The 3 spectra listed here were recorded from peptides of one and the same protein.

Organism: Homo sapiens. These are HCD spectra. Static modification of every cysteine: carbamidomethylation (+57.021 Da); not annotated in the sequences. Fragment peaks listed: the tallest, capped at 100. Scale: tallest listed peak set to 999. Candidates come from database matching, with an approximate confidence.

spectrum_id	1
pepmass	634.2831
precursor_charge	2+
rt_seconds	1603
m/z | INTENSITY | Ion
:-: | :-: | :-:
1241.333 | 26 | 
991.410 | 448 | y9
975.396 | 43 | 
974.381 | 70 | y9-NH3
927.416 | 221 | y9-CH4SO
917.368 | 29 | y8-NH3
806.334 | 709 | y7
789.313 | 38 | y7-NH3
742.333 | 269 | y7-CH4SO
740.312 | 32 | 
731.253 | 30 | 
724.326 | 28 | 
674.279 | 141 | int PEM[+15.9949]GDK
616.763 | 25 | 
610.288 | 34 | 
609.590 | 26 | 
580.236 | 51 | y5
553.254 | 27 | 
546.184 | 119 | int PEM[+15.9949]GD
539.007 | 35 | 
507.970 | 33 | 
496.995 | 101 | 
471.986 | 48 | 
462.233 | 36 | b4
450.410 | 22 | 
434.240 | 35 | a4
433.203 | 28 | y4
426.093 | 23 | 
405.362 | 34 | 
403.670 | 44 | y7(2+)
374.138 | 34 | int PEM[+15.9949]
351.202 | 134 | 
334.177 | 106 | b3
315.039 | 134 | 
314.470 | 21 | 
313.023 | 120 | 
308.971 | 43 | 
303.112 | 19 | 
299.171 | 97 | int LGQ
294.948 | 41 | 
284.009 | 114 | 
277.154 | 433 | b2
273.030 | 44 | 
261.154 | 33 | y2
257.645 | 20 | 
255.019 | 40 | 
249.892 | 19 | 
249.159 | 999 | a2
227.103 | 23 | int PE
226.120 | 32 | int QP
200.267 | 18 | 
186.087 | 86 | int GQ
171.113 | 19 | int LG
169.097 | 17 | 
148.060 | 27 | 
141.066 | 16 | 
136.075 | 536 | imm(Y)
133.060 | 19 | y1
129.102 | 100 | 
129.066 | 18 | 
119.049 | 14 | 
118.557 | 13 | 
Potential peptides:
1) YLGQPEM[+15.9949]GDKN | 99%

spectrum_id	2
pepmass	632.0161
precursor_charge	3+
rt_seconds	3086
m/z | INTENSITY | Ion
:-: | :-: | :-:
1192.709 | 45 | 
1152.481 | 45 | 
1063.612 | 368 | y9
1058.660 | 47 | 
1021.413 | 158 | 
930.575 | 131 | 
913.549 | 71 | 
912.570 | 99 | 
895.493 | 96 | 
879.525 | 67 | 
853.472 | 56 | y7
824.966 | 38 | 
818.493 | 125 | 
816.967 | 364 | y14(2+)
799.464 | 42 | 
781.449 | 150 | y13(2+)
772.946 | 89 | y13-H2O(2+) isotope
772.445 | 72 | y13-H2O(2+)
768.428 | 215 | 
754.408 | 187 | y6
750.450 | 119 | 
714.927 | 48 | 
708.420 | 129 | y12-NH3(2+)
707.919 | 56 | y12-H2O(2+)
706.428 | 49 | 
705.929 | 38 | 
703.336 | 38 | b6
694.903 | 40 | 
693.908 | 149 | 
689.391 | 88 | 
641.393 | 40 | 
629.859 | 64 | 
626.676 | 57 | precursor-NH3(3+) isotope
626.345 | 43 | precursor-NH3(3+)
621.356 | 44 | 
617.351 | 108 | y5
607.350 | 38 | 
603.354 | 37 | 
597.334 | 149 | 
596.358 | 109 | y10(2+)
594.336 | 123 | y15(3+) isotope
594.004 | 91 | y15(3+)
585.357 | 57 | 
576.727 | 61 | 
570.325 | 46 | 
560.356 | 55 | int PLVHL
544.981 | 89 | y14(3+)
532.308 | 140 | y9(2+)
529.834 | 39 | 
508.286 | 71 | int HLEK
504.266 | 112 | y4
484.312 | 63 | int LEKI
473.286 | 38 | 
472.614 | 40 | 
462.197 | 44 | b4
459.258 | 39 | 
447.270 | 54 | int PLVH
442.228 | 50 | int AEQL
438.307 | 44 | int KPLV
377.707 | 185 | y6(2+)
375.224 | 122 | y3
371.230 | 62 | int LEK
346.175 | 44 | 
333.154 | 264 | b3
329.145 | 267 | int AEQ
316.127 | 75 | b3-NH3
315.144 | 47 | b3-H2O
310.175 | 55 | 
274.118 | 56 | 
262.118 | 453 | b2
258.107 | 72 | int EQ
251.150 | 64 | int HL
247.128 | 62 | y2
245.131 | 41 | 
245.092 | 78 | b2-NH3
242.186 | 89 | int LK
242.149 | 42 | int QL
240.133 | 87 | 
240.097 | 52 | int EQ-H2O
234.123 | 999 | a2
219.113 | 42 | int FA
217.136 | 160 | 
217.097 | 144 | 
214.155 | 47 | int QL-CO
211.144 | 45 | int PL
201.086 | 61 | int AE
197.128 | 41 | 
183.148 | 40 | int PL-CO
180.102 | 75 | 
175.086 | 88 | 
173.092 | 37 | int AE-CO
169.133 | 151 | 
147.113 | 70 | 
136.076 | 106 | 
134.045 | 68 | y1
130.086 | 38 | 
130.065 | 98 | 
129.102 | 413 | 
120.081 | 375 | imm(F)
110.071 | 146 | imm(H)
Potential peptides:
1) NFAEQLKPLVHLEKID | 99%

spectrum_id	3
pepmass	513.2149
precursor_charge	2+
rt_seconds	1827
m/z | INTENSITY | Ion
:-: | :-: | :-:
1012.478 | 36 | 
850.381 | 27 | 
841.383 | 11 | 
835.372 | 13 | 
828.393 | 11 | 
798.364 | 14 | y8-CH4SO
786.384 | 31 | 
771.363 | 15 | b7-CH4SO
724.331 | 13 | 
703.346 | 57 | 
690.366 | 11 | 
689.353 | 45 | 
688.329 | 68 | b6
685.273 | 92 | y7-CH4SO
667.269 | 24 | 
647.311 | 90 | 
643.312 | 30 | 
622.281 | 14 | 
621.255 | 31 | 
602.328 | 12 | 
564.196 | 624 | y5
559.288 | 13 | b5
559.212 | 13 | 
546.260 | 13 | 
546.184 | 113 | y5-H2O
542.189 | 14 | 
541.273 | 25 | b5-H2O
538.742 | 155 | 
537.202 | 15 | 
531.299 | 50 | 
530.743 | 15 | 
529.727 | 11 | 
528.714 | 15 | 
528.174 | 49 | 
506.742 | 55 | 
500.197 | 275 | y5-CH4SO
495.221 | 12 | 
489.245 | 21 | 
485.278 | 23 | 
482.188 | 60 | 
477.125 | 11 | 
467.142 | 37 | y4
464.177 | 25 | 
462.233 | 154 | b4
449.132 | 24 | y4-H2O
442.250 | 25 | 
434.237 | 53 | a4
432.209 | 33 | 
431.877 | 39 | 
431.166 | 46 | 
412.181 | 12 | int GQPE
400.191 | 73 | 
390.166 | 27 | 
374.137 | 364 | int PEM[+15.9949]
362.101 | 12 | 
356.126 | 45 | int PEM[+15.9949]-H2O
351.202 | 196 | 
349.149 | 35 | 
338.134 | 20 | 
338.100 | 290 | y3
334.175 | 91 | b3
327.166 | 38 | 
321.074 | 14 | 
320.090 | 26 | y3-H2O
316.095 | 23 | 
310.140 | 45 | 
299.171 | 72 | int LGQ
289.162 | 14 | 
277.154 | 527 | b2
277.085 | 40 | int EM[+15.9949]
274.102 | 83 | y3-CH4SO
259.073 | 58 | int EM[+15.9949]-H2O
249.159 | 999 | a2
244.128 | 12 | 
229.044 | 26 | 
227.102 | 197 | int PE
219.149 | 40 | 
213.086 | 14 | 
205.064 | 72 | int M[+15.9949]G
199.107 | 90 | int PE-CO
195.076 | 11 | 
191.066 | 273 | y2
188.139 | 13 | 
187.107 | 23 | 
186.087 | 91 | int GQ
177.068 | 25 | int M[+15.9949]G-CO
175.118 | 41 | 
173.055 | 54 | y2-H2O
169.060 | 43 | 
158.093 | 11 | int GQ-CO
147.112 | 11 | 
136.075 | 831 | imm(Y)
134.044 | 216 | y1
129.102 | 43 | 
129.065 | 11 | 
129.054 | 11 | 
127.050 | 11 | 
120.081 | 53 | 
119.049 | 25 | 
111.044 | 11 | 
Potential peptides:
1) YLGQPEM[+15.9949]GD | 99%

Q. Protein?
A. Mediator of RNA polymerase II transcription subunit 18 (MED18, Q9BUE0).

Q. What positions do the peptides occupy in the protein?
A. YLGQPEMGD (87-95), YLGQPEMGDKN (87-97), NFAEQLKPLVHLEKID (188-203).

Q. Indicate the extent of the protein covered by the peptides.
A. 27 of 208 residues, which is 13%.